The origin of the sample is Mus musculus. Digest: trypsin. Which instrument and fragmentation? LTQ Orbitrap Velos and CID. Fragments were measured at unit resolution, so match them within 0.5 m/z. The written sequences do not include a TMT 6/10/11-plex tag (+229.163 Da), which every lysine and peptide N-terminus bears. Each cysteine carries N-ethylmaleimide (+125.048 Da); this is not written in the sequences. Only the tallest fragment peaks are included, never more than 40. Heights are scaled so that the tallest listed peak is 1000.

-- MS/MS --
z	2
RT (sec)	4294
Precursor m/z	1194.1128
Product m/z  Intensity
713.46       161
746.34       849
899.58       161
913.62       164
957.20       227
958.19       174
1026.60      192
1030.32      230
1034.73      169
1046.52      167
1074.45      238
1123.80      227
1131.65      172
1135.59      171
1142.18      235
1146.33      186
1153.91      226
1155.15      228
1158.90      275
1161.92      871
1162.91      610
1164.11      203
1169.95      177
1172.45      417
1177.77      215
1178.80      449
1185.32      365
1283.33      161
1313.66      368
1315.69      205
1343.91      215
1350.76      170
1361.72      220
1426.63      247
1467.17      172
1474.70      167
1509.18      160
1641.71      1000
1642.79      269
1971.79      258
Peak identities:
y6: 713.46
y8 +TV: 913.62
y9 +I: 1026.60
y12 +GTE: 1313.66
y13 +L: 1426.63
y15 +NT: 1641.71
y18 +NTD: 1971.79
b4: 746.34
b7 +NTL: 1074.45
b8 +G: 1131.65
b10 +TE: 1361.72
b11 +I: 1474.70
a7: 1046.52
prec-H2O++: 1185.32
y15 isotope: 1642.79
Hits:
- WNTDNTLGTEITVED(-h2o)QLAR [0.50]
- WNTDNTLGTEITVE(-h2o)DQLAR [0.30]
- WNTDNTLGTEIT(-h2o)VEDQLAR [0.05]
Protein match: Non-selective voltage-gated ion channel VDAC1 (Vdac1, Q60932); Residues: 88-106